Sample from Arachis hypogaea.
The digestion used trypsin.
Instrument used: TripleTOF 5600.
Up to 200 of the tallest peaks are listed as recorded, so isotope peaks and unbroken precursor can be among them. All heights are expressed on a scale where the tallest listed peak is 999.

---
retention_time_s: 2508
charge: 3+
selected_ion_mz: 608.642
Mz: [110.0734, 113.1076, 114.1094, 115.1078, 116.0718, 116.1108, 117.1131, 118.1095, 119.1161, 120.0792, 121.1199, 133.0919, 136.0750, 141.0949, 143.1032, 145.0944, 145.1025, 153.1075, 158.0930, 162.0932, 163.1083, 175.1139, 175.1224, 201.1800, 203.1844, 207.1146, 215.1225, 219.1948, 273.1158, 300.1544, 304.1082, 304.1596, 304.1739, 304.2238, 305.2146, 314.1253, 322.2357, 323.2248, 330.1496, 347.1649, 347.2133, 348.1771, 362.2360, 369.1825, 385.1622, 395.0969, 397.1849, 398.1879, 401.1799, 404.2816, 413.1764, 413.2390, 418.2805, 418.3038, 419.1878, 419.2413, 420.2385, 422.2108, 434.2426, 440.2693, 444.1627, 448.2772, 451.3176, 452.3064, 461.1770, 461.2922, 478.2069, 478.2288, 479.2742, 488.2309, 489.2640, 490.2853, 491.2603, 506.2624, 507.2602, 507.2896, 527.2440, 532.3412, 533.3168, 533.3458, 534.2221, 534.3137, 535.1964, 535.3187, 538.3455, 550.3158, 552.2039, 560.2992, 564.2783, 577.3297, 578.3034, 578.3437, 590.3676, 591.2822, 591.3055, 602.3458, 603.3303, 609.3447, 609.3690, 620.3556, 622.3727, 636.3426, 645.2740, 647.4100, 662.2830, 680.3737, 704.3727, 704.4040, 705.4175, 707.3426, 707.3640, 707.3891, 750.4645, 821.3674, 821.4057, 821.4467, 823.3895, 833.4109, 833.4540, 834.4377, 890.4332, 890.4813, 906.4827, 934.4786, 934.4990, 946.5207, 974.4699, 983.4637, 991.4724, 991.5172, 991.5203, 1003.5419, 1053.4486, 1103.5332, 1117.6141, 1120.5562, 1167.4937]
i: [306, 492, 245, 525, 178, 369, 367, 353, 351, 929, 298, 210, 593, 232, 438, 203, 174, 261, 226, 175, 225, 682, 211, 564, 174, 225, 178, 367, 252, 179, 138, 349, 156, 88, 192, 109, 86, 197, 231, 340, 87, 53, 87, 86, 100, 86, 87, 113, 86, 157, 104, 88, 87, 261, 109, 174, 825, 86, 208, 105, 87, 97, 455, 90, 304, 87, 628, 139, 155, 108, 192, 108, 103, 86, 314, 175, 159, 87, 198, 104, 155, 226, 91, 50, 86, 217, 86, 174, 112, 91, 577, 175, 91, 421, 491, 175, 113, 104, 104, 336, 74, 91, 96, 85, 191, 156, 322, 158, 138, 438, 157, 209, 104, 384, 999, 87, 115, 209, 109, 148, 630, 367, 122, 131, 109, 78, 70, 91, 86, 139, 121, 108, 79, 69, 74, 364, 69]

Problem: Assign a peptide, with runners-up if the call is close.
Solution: (itraq8)-DSAENLGELLMGDR
Assignment confidence: near certain

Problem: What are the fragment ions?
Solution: {"821.4057": "b5", "420.2385": "b1", "890.4332": "y8", "478.2069": "y4", "578.3034": "b3", "115.1078": "tag reporter", "113.1076": "tag reporter", "707.3426": "b4", "591.2822": "y5", "116.1108": "tag reporter", "117.1131": "tag reporter", "1120.5562": "b8", "118.1095": "tag reporter", "119.1161": "tag reporter", "347.1649": "y3", "704.3727": "y6", "507.2602": "b2", "461.1770": "y4-NH3", "121.1199": "tag reporter", "273.1158": "y2-NH3", "114.1094": "tag reporter", "158.0930": "y1-NH3", "550.3158": "a3", "175.1224": "y1", "833.4109": "y7", "305.2146": "tag ion", "489.2640": "b2-H2O", "300.1544": "int. LGE", "560.2992": "b3-H2O", "479.2742": "a2", "991.5172": "b7", "934.4786": "b6", "906.4827": "a6", "1003.5419": "y9", "413.2390": "int. LGEL", "974.4699": "b7-NH3", "1103.5332": "b8-NH3"}

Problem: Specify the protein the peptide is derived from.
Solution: Major facilitator superfamily (MFS) profile domain-containing protein (Ahy_B01g055239, A0A445AVP1), residues 72 to 85 (shared; other genes: 1).